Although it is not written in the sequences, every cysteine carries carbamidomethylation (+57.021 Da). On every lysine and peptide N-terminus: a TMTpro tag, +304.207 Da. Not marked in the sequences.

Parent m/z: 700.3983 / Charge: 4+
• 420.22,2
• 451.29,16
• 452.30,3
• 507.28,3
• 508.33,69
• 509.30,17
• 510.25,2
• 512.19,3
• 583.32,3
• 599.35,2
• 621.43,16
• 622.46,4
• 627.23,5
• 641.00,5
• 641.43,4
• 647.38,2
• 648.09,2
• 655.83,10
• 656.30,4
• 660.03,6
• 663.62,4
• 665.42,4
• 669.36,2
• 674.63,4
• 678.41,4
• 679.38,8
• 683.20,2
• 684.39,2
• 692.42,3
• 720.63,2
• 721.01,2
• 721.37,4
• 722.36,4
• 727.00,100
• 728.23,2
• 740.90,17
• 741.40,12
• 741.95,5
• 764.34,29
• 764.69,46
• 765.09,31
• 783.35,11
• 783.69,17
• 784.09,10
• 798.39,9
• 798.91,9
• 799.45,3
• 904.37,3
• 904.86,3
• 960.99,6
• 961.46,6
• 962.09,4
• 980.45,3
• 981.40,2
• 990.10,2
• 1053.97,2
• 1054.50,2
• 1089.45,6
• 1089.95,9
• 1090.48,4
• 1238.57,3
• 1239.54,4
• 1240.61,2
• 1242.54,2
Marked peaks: 451.29: y1 +K, 508.33: y2 +G, 621.43: y3 +L, 692.42: y4 +A, 660.03: y10^2, 420.22: b1 +D, 655.83: b7^2, 740.90: b9^2 +GI, 798.91: b10^2 +D, 960.99: b13^2 +PDL, 1053.97: b15^2 +GE, 1089.95: b16^2 +A, 452.30: y1 iso1, 509.30: y2 iso1, 622.46: y3 iso1
Best candidate: DKSGNTVGIDPDLGEALGK
Assignment confidence: 0.99
Other contenders: nothing close
Calculated mass: 2797.5643 Da
Mass error: -0.1 ppm
Share of listed intensity explained: 32%
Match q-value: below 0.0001
Order taken from the database: K2-V7, G8-I9, P11-L13, G14-E15

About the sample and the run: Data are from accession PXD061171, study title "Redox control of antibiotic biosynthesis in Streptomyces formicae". Sample: Streptomyces formicae. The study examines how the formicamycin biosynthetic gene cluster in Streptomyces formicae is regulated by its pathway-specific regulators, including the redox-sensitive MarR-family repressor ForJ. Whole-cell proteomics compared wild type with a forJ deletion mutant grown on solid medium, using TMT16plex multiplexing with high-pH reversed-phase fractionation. Sample conditions: material: whole-cell biomass; medium: SFM agar; time: 5 days growth. Digested with trypsin. For these measurements the instrument was Orbitrap Eclipse and fragmentation was done by CID. MS2 resolution: low (0.5 m/z tolerance).